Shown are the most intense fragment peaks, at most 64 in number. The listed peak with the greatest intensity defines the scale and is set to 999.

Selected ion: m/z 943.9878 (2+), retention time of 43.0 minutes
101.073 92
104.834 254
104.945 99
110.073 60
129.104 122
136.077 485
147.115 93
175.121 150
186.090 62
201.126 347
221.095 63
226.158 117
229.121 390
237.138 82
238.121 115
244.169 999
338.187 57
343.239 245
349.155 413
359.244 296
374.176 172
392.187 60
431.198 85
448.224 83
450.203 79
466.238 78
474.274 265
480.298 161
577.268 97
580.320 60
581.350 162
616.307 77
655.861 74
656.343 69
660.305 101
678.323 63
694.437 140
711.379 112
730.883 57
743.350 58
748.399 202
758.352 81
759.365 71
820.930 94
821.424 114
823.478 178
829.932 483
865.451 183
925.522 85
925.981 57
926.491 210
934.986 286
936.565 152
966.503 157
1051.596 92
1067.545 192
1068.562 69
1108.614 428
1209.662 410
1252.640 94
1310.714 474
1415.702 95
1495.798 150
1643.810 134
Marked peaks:
imm(Q) 101.073
imm(H) 110.073
y1-H2O 129.104
imm(Y) 136.077
y1 147.115
GQ internal 186.090
a2 201.126
YG internal 221.095
y2-H2O 226.158
b2 229.121
HV internal 237.138
y2 244.169
THV internal 338.187
y3 343.239
YGQ internal 349.155
b3-H2O 374.176
b3 392.187
b4-H2O 431.198
VYGQ internal 448.224
YGQT internal 450.203
y4 480.298
b5 577.268
y5 581.350
y12^2 655.861
b6-H2O 660.305
b6 678.323
y6 694.437
y13-NH3^2 711.379
y14^2 748.399
y15-H2O^2 820.930
y15-NH3^2 821.424
y7 823.478
y15^2 829.932
parent-H2O^2 934.986
y8 936.565
y9 1051.596
y10 1108.614
y11 1209.662
y12 1310.714
y14 1495.798
b15 1643.810
Proposed peptide: EVYGQTTGDIELTHVPK
Match probability: 99%
PTMs: none | Molecular formula: C83H131N21O29 | Calculated monoisotopic mass: 1885.9422 Da | Mass error: +10.0 ppm | Bond coverage: 14 of 16 | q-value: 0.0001 | Observed mass: 1885.961 Da | Residues whose order the peaks leave open: E1-V2, G4-Q5

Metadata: Sample details: material: bacterial cells; medium: meat simulation medium; time: exponential growth phase. Cleaved with trypsin. Instrument: Q Exactive HF-X; fragmentation: HCD.